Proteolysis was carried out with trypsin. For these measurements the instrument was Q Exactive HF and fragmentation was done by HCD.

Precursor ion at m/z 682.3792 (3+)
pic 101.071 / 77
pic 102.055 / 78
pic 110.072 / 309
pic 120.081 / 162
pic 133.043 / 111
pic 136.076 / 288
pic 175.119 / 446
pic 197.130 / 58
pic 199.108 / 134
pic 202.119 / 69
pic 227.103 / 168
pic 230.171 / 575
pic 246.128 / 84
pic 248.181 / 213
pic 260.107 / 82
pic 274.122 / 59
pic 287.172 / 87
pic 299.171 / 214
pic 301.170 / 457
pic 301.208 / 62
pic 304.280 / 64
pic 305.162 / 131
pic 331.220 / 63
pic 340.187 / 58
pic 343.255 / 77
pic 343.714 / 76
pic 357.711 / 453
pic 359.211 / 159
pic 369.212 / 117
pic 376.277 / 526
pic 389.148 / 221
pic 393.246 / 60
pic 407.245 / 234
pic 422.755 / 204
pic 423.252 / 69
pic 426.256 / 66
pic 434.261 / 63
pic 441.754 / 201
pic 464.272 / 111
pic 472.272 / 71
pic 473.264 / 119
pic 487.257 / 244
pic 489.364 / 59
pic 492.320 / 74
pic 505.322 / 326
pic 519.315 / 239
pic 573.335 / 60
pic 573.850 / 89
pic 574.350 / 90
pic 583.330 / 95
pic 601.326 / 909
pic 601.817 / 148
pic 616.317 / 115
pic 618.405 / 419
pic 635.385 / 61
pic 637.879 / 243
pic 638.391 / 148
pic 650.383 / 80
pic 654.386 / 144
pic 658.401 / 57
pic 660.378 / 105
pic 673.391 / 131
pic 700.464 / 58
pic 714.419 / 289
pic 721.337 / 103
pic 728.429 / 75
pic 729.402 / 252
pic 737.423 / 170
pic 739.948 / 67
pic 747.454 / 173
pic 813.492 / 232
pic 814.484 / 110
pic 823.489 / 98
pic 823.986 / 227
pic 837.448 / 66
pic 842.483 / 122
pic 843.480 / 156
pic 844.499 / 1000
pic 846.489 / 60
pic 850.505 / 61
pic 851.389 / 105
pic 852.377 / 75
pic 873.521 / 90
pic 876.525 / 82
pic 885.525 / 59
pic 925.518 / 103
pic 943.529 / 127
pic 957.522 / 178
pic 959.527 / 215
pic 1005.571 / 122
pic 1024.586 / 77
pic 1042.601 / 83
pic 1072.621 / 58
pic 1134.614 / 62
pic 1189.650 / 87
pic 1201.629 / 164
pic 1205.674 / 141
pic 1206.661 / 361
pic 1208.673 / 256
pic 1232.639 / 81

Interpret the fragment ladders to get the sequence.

For precursor m/z 682.3792 and charge 3+: neutral mass 2044.116 Da.

The y series goes from the C-terminus, and its starting value is water plus a proton (19.018):
y1 376.277: +357.259 = K(+229.16)
y2 505.322: +129.045 = E
y3 618.405: +113.083 = L/I
y4 747.454: +129.049 = E
y5 844.499: +97.045 = P
y6 959.527: +115.028 = D
y7 1072.621: +113.094 = L/I
y8 1232.639: +160.018 = C(+57.02)
Interval from the last y ion to the full peptide (MH+): 812.48 = a gap (residues unknown)

Start at 1.007 (a proton) and follow the b series from the N-terminus:
b1 301.208: +300.201 = A with the terminal +229.16
b2 464.272: +163.064 = Y
b3 601.326: +137.054 = H
b4 714.419: +113.093 = L/I
b5 813.492: +99.073 = V
b ion 1201.629: +388.137 = a gap (residues unknown)

The match is (tmt)-AYHLVC(cam)LDPELEK(tmt) (calculated mass 2044.107 Da). These steps cannot tell L from I.

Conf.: secure
Peaks accounted for: y5 844.50; b3 601.33; cleaved tag 230.17; y1 376.28; b3^2+ 301.17; b4^2+ 357.71; y3 618.41; y2 505.32; H immonium 110.07; b4 714.42; Y immonium 136.08; b6^2+ 487.26; b5^2+ 407.25; b5 813.49; int C(cam)LD 389.15; y6 959.53; y5^2+ 422.76; y4 747.45; int PE 227.10; b8 1201.63; int PE-CO 199.11; C(cam) immonium 133.04; b2 464.27; b3-H2O 583.33; int C(cam)L-CO 246.13; int VC(cam) 260.11; y8 1232.64; E immonium 102.06; b1 301.21; a3 573.34; int C(cam)L 274.12; int PEL 340.19; y7 1072.62
Looks chimeric with: (tmt)-EEQIITVFR (2+), giving y1 175.12; b3 616.32; y5 635.39; b4 729.40; b5 842.48; b6 943.53; y8 1005.57; b7 1042.60